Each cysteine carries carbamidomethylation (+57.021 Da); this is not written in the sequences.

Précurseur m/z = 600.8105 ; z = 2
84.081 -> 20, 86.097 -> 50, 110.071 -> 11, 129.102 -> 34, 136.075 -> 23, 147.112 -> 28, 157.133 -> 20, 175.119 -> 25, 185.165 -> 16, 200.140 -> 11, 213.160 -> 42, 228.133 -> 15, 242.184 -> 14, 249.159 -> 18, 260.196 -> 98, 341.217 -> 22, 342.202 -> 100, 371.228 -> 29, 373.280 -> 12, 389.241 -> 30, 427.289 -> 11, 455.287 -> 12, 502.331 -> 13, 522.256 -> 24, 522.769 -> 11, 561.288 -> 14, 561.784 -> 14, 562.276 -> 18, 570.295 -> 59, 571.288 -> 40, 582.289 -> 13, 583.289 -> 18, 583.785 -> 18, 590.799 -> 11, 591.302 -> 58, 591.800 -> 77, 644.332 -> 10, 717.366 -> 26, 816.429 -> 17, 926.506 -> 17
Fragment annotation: 175.119 y1 +R, 717.366 y5, 816.429 y6 +V, 591.800 parent-18(2+), 86.097 L/I immonium, 110.071 H immonium, 136.075 Y immonium
Proposed peptide: NGNVVHLYER 0.90
Modified residues: none; Molecular formula: C52H81N17O16; Bond coverage: 3 of 9; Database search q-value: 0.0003; Protein: Pyruvate carboxylase (BATR1942_05205, A0ABM5LVT0); Position in protein: 224-233; Taxon: Bacillus atrophaeus

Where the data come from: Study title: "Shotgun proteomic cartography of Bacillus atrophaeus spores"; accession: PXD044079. The sample was prepared from Bacillus atrophaeus ATCC 9372. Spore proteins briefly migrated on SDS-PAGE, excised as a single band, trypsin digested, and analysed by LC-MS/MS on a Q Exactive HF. Experimental condition: strain: ATCC 9372; material: spores; extract: SDS-PAGE single band, trypsin digest. Peptides were produced with trypsin as the protease. The experiment used Q Exactive HF as its mass spectrometer.